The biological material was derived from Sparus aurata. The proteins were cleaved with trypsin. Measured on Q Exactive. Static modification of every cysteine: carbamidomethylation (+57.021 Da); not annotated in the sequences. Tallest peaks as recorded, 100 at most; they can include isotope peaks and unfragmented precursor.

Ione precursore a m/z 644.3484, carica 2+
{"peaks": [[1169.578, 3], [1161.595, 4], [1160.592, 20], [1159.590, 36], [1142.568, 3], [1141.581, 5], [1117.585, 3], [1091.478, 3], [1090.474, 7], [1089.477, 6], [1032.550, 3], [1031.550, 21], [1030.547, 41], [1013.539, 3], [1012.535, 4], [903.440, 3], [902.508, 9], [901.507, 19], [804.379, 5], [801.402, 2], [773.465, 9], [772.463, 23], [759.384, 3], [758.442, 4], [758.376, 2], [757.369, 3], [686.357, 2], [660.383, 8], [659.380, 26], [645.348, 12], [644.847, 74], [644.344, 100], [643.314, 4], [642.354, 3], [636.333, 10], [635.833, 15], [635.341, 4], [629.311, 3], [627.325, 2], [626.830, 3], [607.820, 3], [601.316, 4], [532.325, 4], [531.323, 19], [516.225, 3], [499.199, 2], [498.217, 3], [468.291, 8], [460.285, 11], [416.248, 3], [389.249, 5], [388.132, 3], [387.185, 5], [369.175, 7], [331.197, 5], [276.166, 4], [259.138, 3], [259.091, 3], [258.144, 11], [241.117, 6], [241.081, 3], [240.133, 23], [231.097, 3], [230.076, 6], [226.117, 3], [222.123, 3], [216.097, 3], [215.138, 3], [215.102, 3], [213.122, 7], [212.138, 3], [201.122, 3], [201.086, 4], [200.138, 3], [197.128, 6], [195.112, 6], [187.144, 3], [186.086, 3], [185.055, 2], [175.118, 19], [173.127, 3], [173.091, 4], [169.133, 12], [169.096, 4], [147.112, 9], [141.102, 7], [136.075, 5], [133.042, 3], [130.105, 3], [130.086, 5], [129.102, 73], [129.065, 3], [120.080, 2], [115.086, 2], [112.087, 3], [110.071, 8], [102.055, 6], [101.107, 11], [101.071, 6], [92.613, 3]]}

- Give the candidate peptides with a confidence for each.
  KEEELQAALTR - 0.99

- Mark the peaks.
  175.118 = y1+ | 276.166 = y2+ | 389.249 = y3+ | 460.285 = y4+ | 531.323 = y5+ | 659.380 = y6+ | 772.463 = y7+ | 901.507 = y8+ | 1030.547 = y9+ | 1159.590 = y10+ | 258.144 = b2+ | 387.185 = b3+ | 516.225 = b4+ | 629.311 = b5+ | 757.369 = b6+ | 1012.535 = b9+ | 259.138 = y2-NH3+ | 642.354 = y6-NH3+ | 1141.581 = y10-H2O+ | 1142.568 = y10-NH3+ | 240.133 = b2-H2O+ | 241.117 = b2-NH3+ | 369.175 = b3-H2O+ | 498.217 = b4-H2O+ | 499.199 = b4-NH3+ | 101.107 = a1+ | 601.316 = a5+ | 635.341 = prec-H2O++ | 635.833 = prec-NH3++ | 644.344 = prec++ | 187.144 = int. LT-CO | 197.128 = int. LT-H2O | 215.138 = int. LT | 231.097 = int. EE-CO | 241.081 = int. EE-H2O | 259.091 = int. EE | 388.132 = int. EEE | 101.071 = Q immonium | 102.055 = E immonium | 112.087 = R-NH3 immonium | 532.325 = y5+ isotope | 636.333 = prec-NH3++ isotope | 644.847 = prec++ isotope | 645.348 = prec++ 2nd isotope | 660.383 = y6+ isotope | 758.376 = b6+ isotope | 773.465 = y7+ isotope | 902.508 = y8+ isotope | 1013.539 = b9+ isotope | 1031.550 = y9+ isotope | 1032.550 = y9+ 2nd isotope | 1160.592 = y10+ isotope | 1161.595 = y10+ 2nd isotope

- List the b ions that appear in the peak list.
  b2, b3, b4, b5, b6 and b9.

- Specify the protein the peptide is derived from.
  Myosin-9 (MYH9, A0A671YDP7), residues 1107 to 1117.

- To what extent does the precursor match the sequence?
  The calculated value is m/z 644.3488, and the resulting error is -0.6 ppm.

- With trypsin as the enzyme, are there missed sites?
  Yes: after K1 (1 in all).